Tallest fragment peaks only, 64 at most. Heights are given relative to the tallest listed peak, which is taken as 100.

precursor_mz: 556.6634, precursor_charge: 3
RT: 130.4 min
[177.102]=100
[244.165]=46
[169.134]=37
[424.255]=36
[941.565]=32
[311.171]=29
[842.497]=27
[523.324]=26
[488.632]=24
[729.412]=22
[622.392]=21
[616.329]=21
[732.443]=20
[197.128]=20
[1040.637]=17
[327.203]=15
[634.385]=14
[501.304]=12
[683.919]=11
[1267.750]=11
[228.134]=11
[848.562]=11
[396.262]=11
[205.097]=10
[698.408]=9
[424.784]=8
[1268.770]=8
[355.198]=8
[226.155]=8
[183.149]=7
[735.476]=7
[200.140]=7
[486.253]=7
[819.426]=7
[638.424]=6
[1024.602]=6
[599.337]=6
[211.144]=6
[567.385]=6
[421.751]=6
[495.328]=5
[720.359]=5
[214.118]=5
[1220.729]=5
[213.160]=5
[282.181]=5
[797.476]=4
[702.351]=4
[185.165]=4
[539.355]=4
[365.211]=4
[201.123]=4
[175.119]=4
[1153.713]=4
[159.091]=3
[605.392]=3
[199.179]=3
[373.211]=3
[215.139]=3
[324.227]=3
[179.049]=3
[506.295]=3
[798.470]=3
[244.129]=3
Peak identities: 169.134 internal PV-CO | 177.102 a2 | 185.165 internal LV-CO | 197.128 internal PV | 200.140 internal NL-CO | 205.097 b2 | 213.160 internal LV | 214.118 internal VN | 226.155 y2-H2O | 228.134 internal NL | 244.129 internal DK | 244.165 y2 | 311.171 internal PVN | 327.203 internal VNL | 355.198 y3-H2O | 365.211 y6++ | 373.211 y3 | 421.751 y7++ | 424.255 internal PVNL | 486.253 internal IDKE | 488.632 y13+++ | 501.304 y4 | 523.324 internal PVNLV | 616.329 y5 | 622.392 internal PVNLVV | 634.385 y11++ | 683.919 y12++ | 729.412 y6 | 732.443 y13++ | 797.476 y14-NH3++ | 842.497 y7 | 941.565 y8 | 1040.637 y9 | 1153.713 y10 | 1267.750 y11
Candidate: GFPVNLVVLIDKEPK (99%)
Matched intensity: 80%; Cleavages seen: 12 of 14; Source protein: Type 2 topoisomerase subunit A (gyrA, O67108); Protein positions: 327-341; Observed mass: 1666.968 Da
Likely co-fragmented peptide: KFEDISVPLAPLLPK, 3+, precursor 556.33. Ions: 567.385 y5 | 638.424 y6 | 720.359 b6 | 819.426 b7 | 848.562 y8

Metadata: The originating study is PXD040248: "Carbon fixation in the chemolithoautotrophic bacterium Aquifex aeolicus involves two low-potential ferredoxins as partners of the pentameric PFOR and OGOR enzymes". The sample was obtained from Aquifex aeolicus. Enzyme: trypsin. MS instrument: Q Exactive | fragmentation: HCD.